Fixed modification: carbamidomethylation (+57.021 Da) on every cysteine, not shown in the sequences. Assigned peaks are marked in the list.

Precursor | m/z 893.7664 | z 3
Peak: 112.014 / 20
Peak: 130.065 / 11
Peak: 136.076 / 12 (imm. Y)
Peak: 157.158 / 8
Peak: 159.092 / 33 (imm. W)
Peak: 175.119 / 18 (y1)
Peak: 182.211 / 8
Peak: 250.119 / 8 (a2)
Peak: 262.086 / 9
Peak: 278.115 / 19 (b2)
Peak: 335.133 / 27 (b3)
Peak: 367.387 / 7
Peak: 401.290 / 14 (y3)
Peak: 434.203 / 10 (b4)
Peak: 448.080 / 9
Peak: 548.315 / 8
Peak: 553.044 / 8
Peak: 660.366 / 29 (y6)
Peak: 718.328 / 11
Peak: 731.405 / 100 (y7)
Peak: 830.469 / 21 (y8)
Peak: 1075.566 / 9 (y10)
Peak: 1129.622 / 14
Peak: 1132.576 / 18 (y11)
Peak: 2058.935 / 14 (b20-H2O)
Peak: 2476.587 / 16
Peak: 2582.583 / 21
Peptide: NYGVTLQIGGDDQWGNMVAGSDLIR 90%
Chemical formula: C115H179N33O39S | Theoretical neutral mass: 2678.2759 Da | Intensity explained: 69% | Protein: Tyrosine--tRNA ligase (tyrS, S6A1P5) | Protein positions: 182-206

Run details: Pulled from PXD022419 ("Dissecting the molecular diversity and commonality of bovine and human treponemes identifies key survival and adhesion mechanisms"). Proteolytic enzyme: trypsin. Tandem mass spectra were obtained on Q Exactive.